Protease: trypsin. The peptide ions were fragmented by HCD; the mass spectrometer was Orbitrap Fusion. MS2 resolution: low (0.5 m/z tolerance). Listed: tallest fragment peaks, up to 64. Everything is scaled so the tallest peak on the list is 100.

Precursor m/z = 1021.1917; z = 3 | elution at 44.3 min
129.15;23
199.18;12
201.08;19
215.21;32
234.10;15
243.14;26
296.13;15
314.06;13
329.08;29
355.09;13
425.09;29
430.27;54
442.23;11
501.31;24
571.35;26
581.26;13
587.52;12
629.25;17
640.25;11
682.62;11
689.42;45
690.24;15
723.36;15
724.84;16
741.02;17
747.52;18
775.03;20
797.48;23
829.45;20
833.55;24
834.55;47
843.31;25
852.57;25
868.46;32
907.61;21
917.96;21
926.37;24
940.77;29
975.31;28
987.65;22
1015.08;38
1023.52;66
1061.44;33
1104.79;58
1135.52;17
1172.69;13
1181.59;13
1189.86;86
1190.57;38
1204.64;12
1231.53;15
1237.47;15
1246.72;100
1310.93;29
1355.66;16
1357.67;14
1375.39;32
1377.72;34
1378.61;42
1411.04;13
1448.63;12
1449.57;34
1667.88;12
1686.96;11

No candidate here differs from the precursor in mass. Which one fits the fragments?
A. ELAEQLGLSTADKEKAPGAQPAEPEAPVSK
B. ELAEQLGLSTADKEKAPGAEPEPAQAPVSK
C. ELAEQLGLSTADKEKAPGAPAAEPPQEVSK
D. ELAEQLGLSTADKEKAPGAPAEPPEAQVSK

B, ELAEQLGLSTADKEKAPGAEPEPAQAPVSK. Number of matched b and y ions: 18 for A, 23 for B, 16 for C and 15 for D.

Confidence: 0.99
Ion assignments:
129.15 y1-H2O
215.21 a2
234.10 y2
243.14 b2
296.13 b3-H2O
314.06 b3
430.27 y4
501.31 y5
571.35 b5
629.25 y6
689.42 y14^2
723.36 b7-H2O
724.84 y15^2
797.48 y8
843.31 b16^2
917.96 y18^2
926.37 y9
940.77 y28^3
975.31 y19^2
1015.08 parent-H2O^3
1023.52 y10
1061.44 y21^2
1104.79 y22^2
1135.52 y11-NH3
1172.69 b23-H2O^2
1181.59 b23^2
1189.86 y24^2
1377.72 y14
1448.63 y15
1667.88 b16-NH3